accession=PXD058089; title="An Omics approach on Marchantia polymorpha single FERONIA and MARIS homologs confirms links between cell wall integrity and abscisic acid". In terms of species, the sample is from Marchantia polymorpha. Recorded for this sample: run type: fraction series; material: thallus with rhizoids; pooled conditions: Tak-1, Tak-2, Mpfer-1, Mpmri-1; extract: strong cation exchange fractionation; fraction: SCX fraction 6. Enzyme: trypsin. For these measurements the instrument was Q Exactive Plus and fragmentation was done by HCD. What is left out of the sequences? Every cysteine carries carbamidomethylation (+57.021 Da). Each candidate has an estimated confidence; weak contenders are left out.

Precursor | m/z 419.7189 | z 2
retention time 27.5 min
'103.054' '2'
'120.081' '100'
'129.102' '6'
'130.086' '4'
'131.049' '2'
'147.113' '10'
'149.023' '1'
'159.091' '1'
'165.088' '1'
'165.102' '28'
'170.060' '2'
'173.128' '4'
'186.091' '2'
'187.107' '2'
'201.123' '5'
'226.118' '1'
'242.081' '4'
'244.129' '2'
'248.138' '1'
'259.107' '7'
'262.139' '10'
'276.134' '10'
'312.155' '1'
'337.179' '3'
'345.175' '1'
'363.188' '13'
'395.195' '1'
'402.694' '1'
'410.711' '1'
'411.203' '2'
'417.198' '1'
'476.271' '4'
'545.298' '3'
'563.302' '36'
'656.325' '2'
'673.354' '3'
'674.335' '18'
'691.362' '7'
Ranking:
1. FQSLTDK [99%]
Molecular formula: C37H59N9O13
Monoisotopic mass: 837.4232 Da
Bonds covered: 6 of 6
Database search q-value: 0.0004
Measured neutral mass: 837.423 Da
Residues whose order the peaks leave open: none
Annotated peaks: y1 = 147.113, y2 = 262.139, y3 = 363.188, y4 = 476.271, y5 = 563.302, y6 = 691.362, b2 = 276.134, y1-H2O = 129.102, y1-NH3 = 130.086, y2-H2O = 244.129, y3-H2O = 345.175, y5-H2O = 545.298, y6-H2O = 673.354, y6-NH3 = 674.335, y6-H2O++ = 337.179, b2-NH3 = 259.107, a2 = 248.138, parent-H2O++ = 410.711, parent-NH3++ = 411.203, int(SL-CO) = 173.128, int(SL) = 201.123, int(SLTD) = 417.198, immonium F = 120.081